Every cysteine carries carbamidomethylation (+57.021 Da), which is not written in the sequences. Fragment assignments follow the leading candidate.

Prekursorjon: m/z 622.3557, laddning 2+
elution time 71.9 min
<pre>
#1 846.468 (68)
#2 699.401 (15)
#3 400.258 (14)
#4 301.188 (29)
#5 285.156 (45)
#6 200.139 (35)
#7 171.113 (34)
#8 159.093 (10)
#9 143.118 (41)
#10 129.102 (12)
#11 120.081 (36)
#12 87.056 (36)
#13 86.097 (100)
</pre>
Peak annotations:
301.19 → y_3 +GPK
400.26 → y_4 +V
699.40 → y_7 +AVE
846.47 → y_8 +F
171.11 → b_2 +GL
285.16 → b_3 +N
129.10 → y_1-H2O
143.12 → a_2
86.10 → L/I immonium
87.06 → N immonium
120.08 → F immonium
Plausible peptides:
- GLNIFAVEVGPK [99%]
Elemental formula: C58H94N14O16
Intensity explained: 90%
Bonds covered: 6 of 11
Protein: EF-hand calcium-binding domain-containing protein 7 (EFCAB7, A8K855)
Organism: Homo sapiens
Precursor neutral mass: 1242.697 Da
Order not fixed by the main ion series: G1-L2, A6-E8, G10-K12

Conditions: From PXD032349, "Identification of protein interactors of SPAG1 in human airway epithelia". Taxon: Homo sapiens. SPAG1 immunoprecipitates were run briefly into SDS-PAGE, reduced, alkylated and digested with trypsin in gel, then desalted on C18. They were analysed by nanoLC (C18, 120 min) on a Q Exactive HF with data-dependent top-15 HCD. Proteolysis: trypsin. Acquired on Q Exactive HF with HCD.